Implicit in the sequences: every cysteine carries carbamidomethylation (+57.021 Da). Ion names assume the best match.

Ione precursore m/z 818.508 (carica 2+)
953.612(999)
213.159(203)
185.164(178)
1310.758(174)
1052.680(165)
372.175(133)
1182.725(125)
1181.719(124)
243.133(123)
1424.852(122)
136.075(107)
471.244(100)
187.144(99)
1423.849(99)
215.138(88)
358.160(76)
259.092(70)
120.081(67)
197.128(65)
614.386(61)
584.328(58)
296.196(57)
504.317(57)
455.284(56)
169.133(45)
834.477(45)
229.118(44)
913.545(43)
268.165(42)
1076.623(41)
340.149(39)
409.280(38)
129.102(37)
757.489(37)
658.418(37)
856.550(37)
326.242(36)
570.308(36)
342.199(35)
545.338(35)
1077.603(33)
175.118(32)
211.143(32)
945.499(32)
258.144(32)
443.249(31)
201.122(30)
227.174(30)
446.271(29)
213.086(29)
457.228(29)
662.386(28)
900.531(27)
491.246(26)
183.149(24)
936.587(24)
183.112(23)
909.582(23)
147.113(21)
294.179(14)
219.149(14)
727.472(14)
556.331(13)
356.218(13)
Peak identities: y1 175.118, y4 446.271, y5 545.338, y6 658.418, y7 757.489, y8 856.550, y9 953.612, y10 1052.680, y11 1181.719, y12 1310.758, y13 1423.849, b2 213.159, b3 326.242, b4 455.284, b5 584.328, y9-NH3 936.587, a2 185.164, a5 556.331, internal-VP-CO 169.133, internal-VT-H2O 183.112, internal-TL-CO 187.144, internal-VP 197.128, internal-VT 201.122, internal-TL 215.138, internal-II 227.174, internal-EV 229.118, internal-IE 243.133, internal-EE 259.092, internal-VPV 296.196, internal-EEV-H2O 340.149, internal-IIE 356.218, internal-EEV 358.160, internal-IEE 372.175, internal-PVVL 409.280, internal-IEEV 471.244, y11 isotope 1182.725, y13 isotope 1424.852
Candidate peptides:
1. VIIEEVPVVLVTLGR (confidence 0.99)
Theoretical neutral mass: 1634.9971 Da | Matched intensity: 79% | Backbone bonds with an ion: 11 of 14 | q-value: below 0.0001 | Protein: K16330 (MEDL_6946, A0A8S3QAM9) | Protein's organism: Mytilus edulis | Neutral mass: 1635.001 Da

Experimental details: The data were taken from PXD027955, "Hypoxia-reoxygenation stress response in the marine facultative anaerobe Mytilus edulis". The sample analysed here came from Mytilus edulis. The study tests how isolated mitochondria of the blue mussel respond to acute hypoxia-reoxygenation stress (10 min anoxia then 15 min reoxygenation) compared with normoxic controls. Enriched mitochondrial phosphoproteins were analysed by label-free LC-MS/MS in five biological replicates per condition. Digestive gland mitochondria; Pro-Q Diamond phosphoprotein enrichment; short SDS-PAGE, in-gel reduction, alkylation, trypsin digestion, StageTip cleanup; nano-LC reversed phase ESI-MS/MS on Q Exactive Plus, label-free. enzyme=trypsin.